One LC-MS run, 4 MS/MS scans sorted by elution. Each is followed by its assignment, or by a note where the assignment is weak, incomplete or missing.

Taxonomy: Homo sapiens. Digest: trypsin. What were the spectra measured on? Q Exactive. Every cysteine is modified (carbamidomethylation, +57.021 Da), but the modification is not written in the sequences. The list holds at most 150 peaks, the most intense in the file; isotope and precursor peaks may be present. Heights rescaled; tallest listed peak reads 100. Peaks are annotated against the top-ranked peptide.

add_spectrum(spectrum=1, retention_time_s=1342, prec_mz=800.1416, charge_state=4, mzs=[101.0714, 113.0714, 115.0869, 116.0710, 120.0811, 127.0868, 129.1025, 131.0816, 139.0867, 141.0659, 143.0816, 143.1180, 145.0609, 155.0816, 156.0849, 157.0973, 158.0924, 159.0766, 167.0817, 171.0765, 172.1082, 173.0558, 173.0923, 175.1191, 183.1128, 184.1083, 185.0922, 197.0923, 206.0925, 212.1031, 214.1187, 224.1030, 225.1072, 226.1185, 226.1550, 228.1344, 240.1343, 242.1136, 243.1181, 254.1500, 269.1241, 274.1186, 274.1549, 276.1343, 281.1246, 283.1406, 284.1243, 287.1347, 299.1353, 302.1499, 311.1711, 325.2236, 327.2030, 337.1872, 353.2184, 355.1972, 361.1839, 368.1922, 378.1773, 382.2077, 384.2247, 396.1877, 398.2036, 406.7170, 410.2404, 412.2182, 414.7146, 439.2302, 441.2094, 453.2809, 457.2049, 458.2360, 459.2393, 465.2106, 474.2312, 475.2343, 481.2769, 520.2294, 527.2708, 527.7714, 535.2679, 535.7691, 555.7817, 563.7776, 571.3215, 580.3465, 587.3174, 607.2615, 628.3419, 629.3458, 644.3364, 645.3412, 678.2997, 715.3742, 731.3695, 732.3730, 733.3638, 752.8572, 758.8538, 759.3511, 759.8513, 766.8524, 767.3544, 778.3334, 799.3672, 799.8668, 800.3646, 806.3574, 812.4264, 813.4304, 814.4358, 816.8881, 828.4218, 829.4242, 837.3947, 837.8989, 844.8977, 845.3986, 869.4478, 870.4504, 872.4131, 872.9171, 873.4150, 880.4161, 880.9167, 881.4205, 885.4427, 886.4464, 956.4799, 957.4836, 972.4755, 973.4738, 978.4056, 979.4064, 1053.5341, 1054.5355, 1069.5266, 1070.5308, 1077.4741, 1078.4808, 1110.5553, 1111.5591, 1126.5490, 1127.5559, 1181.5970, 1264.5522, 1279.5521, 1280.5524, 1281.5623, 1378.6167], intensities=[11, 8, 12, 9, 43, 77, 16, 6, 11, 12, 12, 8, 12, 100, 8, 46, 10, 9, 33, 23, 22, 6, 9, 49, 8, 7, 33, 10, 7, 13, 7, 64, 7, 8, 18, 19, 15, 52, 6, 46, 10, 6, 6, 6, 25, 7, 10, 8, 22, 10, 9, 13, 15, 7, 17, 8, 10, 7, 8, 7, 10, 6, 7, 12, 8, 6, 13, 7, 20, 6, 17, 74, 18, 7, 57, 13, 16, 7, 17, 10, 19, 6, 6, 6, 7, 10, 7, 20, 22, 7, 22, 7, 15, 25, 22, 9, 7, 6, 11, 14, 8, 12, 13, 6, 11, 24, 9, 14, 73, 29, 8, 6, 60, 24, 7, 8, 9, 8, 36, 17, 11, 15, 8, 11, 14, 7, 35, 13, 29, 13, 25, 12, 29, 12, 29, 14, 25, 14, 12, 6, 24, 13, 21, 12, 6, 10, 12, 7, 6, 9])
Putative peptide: unassigned

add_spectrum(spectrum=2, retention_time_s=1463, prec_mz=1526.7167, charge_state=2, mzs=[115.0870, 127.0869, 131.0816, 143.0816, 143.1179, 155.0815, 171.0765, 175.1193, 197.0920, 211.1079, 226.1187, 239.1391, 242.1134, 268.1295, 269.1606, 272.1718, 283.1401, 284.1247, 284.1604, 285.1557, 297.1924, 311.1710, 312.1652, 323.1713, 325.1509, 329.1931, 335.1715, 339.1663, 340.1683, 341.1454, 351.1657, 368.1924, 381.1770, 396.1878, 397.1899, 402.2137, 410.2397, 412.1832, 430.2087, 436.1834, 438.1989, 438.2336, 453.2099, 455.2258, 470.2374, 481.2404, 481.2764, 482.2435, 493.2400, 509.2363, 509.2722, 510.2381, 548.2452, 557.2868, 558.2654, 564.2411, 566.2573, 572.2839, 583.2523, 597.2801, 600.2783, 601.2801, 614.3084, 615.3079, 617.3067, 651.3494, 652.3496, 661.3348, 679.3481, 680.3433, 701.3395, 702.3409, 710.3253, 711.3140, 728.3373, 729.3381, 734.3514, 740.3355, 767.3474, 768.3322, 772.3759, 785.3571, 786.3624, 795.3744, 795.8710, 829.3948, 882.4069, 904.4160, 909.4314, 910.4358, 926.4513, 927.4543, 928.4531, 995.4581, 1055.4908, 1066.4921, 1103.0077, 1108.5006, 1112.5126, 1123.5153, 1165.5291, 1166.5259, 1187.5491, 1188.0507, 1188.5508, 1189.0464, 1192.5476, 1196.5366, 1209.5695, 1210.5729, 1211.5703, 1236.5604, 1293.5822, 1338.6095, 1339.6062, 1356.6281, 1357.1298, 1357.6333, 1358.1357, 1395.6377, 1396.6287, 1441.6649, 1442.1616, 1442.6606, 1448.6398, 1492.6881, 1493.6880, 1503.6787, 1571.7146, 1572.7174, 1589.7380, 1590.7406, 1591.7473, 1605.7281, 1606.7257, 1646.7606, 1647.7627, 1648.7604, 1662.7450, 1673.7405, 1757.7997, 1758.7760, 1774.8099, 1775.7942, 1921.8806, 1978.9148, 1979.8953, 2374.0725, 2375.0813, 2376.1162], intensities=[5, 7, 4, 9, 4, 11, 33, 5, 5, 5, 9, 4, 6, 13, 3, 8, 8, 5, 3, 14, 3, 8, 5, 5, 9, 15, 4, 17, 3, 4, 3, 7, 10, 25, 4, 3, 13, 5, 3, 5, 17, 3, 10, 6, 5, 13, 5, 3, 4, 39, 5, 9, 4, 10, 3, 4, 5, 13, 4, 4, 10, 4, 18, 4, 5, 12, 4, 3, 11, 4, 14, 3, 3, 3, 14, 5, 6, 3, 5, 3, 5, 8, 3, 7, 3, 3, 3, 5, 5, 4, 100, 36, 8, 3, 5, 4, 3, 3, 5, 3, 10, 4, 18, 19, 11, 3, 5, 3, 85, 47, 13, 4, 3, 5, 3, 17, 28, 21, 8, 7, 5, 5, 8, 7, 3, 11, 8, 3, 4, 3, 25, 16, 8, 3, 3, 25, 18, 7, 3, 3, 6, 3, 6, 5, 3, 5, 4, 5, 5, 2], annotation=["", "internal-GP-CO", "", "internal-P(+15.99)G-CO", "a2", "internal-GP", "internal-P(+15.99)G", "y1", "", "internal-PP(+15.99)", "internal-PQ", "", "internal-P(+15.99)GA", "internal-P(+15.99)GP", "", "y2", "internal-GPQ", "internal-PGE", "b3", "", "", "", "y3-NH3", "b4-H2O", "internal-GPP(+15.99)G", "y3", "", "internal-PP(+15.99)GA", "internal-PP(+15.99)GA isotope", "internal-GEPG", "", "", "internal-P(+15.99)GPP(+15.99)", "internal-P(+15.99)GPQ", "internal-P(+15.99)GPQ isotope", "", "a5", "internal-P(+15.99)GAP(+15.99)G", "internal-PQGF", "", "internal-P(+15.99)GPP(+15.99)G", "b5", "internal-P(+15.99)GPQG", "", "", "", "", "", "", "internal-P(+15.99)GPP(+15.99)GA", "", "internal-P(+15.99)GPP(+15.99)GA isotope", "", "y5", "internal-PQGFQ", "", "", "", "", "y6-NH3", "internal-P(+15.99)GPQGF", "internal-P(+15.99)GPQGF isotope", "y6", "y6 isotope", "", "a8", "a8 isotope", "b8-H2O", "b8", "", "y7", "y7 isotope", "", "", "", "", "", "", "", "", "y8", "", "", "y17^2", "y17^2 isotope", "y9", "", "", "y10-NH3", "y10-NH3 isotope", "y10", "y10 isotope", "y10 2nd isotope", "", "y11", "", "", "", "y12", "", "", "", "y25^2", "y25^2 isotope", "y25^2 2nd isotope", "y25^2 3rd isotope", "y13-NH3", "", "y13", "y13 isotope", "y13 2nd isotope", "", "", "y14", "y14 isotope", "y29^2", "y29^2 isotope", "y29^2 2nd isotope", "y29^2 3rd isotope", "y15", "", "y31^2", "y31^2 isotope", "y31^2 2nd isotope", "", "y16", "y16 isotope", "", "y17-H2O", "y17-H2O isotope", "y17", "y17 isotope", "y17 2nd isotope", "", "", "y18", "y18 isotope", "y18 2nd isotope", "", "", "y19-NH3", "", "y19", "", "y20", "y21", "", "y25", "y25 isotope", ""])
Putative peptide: GLP(+15.99)GPP(+15.99)GAP(+15.99)GPQGFQGPPGEPGEPGASGPMGPR - 70%

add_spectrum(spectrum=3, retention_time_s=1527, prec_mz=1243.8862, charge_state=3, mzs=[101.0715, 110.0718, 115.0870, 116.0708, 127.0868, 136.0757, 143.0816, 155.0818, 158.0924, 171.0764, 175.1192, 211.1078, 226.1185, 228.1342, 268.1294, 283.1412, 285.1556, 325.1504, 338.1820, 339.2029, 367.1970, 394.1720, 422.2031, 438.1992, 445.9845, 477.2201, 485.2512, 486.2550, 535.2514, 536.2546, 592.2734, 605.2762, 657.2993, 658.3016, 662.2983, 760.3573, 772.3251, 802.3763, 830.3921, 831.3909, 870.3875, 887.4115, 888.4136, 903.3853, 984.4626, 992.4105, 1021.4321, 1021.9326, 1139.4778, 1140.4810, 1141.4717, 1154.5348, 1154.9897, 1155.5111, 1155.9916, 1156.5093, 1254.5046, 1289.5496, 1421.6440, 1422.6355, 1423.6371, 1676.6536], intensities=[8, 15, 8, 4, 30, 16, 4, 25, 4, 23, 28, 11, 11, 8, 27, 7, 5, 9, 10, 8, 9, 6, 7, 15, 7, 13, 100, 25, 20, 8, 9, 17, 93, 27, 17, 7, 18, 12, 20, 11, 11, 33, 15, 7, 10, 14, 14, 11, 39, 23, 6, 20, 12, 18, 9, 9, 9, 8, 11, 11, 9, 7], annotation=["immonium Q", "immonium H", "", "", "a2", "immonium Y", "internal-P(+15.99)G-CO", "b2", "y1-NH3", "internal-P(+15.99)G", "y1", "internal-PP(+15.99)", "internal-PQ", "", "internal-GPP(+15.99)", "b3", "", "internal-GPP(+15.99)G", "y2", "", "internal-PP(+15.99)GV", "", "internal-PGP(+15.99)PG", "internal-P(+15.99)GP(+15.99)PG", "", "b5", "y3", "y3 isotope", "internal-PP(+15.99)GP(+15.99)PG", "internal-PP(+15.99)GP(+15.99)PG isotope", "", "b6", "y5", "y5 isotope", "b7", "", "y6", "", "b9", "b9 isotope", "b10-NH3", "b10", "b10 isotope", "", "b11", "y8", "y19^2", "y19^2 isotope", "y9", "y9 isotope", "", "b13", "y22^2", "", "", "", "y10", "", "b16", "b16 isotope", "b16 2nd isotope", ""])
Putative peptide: GPQGHQGPAGPP(+15.99)GP(+15.99)PGP(+15.99)PGPP(+15.99)GVSGGGYDFGYDGDFYR - 20%; GPQGHQGPAGPP(+15.99)GPP(+15.99)GP(+15.99)PGP(+15.99)PGVSGGGYDFGYDGDFYR - 20%; GPQGHQGPAGPP(+15.99)GP(+15.99)PGPP(+15.99)GP(+15.99)PGVSGGGYDFGYDGDFYR - 20%

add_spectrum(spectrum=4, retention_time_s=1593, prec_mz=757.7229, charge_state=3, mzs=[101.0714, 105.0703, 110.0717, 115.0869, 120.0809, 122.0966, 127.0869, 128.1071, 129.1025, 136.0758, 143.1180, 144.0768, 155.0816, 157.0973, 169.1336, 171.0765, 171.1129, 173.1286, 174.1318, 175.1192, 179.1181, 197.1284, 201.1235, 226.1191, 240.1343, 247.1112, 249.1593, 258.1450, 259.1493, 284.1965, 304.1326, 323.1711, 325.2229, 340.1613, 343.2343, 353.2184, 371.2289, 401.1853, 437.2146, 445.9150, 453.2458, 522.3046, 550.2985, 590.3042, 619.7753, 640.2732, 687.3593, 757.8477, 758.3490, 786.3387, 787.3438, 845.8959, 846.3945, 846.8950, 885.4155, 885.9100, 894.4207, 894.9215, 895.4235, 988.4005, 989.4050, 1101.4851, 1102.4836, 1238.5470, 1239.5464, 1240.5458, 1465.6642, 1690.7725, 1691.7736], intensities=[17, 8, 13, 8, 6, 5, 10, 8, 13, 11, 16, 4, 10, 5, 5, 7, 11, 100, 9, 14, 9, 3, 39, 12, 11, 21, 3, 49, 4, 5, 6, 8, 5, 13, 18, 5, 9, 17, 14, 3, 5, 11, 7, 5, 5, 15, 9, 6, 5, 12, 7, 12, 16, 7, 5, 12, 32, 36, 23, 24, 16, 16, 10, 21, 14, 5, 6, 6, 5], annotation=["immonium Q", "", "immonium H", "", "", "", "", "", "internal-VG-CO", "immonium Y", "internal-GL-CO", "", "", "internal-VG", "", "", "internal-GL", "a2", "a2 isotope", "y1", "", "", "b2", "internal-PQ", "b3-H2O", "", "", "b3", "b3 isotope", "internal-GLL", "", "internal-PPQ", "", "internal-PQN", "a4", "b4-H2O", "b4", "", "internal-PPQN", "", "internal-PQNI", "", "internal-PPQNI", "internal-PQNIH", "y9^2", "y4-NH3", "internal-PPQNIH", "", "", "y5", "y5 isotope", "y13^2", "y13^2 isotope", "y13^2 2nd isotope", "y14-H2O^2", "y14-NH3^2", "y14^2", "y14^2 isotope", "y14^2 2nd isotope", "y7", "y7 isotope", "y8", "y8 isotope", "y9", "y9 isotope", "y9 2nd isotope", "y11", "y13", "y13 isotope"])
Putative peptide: TVGLLPPQNIHISDEW(+31.99)YTR - 85%